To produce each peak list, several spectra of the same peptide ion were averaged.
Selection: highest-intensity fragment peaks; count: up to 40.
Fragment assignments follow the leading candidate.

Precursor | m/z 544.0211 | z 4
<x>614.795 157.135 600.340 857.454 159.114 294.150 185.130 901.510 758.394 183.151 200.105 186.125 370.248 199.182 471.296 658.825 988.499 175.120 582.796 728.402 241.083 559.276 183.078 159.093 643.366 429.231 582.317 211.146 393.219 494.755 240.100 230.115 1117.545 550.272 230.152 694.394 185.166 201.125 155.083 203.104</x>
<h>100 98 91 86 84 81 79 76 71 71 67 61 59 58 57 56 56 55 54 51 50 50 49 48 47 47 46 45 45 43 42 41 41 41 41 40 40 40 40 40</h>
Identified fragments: 294.150 is y2, 393.219 is y3, 643.366 is y5, 758.394 is y6, 988.499 is y8, 494.755 is y8++, 1117.545 is y9, 559.276 is y9++, 370.248 is b4, 471.296 is b5, 600.340 is b6, 728.402 is b7, 857.454 is b8, 429.231 is b8++, 658.825 is b12++, 230.152 is y2-CH4SO, 694.394 is y6-CH4SO, 550.272 is y9-H2O++, 614.795 is y10-NH3++, 186.125 is int GK, 200.105 is int AQ
Putative peptide: AGKITEQEAQEMVDHLVM[Oxidation]K
How sure: 0.99
Other candidates: none in contention
Elemental formula: C91H153N25O32S2 | Source protein: Formate acetyltransferase 1 (pflB, P09373) | Protein's organism: Escherichia coli

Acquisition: Derived from Escherichia coli. Peptide fragmentation: HCD.